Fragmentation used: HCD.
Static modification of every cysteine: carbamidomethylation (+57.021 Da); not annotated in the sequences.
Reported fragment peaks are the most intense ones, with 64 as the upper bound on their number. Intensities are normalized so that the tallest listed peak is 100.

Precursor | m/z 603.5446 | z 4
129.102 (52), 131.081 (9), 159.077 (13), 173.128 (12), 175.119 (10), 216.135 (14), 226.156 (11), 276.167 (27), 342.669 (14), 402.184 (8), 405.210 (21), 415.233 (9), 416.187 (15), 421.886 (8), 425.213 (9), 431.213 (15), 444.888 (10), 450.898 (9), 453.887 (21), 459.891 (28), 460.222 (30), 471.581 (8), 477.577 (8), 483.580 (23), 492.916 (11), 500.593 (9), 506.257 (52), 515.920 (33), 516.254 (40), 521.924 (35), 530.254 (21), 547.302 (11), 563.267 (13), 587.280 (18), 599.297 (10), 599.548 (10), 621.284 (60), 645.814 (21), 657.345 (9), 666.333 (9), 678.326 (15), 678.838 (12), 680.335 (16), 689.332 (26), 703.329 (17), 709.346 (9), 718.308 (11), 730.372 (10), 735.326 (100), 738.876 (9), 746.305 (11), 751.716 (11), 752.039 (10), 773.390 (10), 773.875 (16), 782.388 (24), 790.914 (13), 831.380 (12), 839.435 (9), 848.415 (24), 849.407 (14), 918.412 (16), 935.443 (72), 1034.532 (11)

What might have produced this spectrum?
1) ASKQDGPM[Oxidation]PKPHSVSLNDTETR - 0.99

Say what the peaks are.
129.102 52 ?
131.081 9 a2+
159.077 13 b2+
173.128 12 ?
175.119 10 y1+
216.135 14 internal-SK
226.156 11 internal-PK
276.167 27 y2+
342.669 14 b7++
402.184 8 ?
405.210 21 y3+
415.233 9 b4+
416.187 15 b8++
421.886 8 ?
425.213 9 ?
431.213 15 ?
444.888 10 ?
450.898 9 ?
453.887 21 ?
459.891 28 b13+++
460.222 30 b13+++ isotope
471.581 8 ?
477.577 8 ?
483.580 23 ?
492.916 11 b14+++
500.593 9 ?
506.257 52 y4+
515.920 33 ?
516.254 40 ?
521.924 35 b15+++
530.254 21 b5+
547.302 11 internal-PKPHS
563.267 13 ?
587.280 18 b6+
599.297 10 prec-NH3++++
599.548 10 prec-NH3++++ isotope
621.284 60 y5+
645.814 21 b12++
657.345 9 ?
666.333 9 ?
678.326 15 y12++
678.838 12 ?
680.335 16 b13-H2O++
689.332 26 b13++
703.329 17 ?
709.346 9 ?
718.308 11 y6-NH3+
730.372 10 ?
735.326 100 y6+
738.876 9 b14++
746.305 11 ?
751.716 11 ?
752.039 10 ?
773.390 10 ?
773.875 16 b15-NH3++
782.388 24 b15++
790.914 13 y14++
831.380 12 ?
839.435 9 ?
848.415 24 y7+
849.407 14 ?
918.412 16 y8-NH3+
935.443 72 y8+
1034.532 11 ?